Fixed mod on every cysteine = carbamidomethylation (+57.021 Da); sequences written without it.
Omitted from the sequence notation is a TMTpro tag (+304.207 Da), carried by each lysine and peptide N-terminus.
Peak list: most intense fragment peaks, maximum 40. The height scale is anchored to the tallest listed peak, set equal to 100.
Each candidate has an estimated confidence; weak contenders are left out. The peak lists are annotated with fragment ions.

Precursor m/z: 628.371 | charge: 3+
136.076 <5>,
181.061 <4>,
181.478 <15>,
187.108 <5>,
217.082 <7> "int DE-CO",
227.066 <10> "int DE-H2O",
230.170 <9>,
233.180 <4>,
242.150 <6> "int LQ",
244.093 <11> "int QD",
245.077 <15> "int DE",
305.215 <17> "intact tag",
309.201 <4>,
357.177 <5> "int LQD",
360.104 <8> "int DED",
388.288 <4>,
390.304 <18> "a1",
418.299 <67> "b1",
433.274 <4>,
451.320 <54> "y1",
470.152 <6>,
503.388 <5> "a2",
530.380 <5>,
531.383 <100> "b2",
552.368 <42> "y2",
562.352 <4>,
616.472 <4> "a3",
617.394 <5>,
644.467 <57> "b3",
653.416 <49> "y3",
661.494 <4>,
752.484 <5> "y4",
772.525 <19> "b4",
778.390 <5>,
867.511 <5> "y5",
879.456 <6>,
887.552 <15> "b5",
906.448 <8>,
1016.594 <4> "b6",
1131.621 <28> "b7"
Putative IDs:
- IILQDEDVTTK, 0.99
Modified residues: only the fixed ones; Matched intensity: 85%; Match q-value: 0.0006; Precursor neutral mass: 1882.091 Da; Order not shown by the fragments: none

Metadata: The study's record names Homo sapiens and Mus musculus. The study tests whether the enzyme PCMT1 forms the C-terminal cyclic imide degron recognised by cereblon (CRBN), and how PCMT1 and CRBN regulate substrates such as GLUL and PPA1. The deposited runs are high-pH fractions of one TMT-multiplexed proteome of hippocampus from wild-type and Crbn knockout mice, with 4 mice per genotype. Sample conditions: run type: fraction series; material: hippocampus; tmt channels: wild type and Crbn knockout mice (4 each); fraction: 4. Digest: trypsin. Which instrument and fragmentation? Orbitrap Eclipse and HCD.